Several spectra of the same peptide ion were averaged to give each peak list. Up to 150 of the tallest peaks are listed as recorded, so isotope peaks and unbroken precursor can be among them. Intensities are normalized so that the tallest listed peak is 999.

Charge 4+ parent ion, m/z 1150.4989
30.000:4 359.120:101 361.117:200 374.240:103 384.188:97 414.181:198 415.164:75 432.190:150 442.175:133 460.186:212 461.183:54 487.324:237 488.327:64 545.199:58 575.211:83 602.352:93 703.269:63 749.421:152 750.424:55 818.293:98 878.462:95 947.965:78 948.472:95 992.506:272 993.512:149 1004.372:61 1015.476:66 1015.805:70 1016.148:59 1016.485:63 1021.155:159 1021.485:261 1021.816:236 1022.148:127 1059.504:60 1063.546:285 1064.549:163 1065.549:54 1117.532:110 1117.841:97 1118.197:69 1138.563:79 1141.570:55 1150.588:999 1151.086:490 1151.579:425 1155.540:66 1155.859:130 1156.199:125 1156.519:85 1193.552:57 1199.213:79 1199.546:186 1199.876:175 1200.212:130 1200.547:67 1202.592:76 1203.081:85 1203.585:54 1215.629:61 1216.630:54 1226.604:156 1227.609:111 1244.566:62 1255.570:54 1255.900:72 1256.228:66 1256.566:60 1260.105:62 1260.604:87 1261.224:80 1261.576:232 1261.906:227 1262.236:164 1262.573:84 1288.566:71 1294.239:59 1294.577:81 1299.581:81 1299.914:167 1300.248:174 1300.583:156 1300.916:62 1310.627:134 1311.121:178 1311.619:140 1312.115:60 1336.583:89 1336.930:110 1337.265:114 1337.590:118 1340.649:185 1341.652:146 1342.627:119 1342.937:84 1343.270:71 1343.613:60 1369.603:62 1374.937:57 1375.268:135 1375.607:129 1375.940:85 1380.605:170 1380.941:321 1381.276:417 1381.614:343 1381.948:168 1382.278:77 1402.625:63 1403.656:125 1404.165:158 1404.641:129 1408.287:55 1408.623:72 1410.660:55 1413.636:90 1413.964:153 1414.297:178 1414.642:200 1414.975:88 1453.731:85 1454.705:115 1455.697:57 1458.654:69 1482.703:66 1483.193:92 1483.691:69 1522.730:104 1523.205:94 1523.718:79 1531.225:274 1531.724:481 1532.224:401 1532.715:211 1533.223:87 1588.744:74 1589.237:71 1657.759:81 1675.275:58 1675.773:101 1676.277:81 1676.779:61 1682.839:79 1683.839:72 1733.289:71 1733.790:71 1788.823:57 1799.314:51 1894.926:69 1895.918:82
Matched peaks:
359.120 internal DQD
361.117 b4
374.240 y3
432.190 a5
442.175 b5-H2O
460.186 b5
461.183 b5 isotope
487.324 y4
488.327 y4 isotope
545.199 internal DQDW
575.211 b6
602.352 y5
703.269 b7
749.421 y6
750.424 y6 isotope
818.293 b8
878.462 y7
947.965 y16++
948.472 y16++ isotope
992.506 y8
993.512 y8 isotope
1004.372 b9
1021.155 y26+++
1021.485 y26+++ isotope
1021.816 y26+++ 2nd isotope
1022.148 y26+++ 3rd isotope
1063.546 y9
1064.549 y9 isotope
1065.549 y9 2nd isotope
1155.540 y30+++
1155.859 y30+++ isotope
1156.199 y30+++ 2nd isotope
1156.519 y30+++ 3rd isotope
1199.213 y31+++
1199.546 y31+++ isotope
1199.876 y31+++ 2nd isotope
1200.212 y31+++ 3rd isotope
1202.592 y20++
1203.081 y20++ isotope
1203.585 y20++ 2nd isotope
1226.604 y10
1227.609 y10 isotope
1260.105 y21++
1260.604 y21++ isotope
1261.224 y32+++
1261.576 y32+++ isotope
1261.906 y32+++ 2nd isotope
1262.236 y32+++ 3rd isotope
1299.581 y33+++
1299.914 y33+++ isotope
1300.248 y33+++ 2nd isotope
1300.583 y33+++ 3rd isotope
1310.627 y22++
1311.121 y22++ isotope
1311.619 y22++ 2nd isotope
1312.115 y22++ 3rd isotope
1340.649 y11
1341.652 y11 isotope
1380.605 y35+++
1380.941 y35+++ isotope
1381.276 y35+++ 2nd isotope
1381.614 y35+++ 3rd isotope
1403.656 y23++
1404.165 y23++ isotope
1413.636 y36+++
1413.964 y36+++ isotope
1414.297 y36+++ 2nd isotope
1414.642 y36+++ 3rd isotope
1453.731 y12
1482.703 y25++
1483.193 y25++ isotope
1483.691 y25++ 2nd isotope
1522.730 y26-NH3++
1531.225 y26++
1531.724 y26++ isotope
1532.224 y26++ 2nd isotope
1532.715 y26++ 3rd isotope
1675.275 y29++
1675.773 y29++ isotope
1676.277 y29++ 2nd isotope
1676.779 y29++ 3rd isotope
1682.839 y14
1683.839 y14 isotope
1894.926 y16
1895.918 y16 isotope
Top candidate: GGN[Deamidated]MVDQDWMDSSNPGTWTDESRHPDTQLNYANEFDLNIK
Certainty: 0.99
Lower-ranked matches: n/a
Monoisotopic mass: 4597.9663 Da
Explained intensity: 64%
Backbone bonds with an ion: 26 of 39
Organism: Escherichia coli

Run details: Organism: Escherichia coli. The experiment used HCD for fragmentation.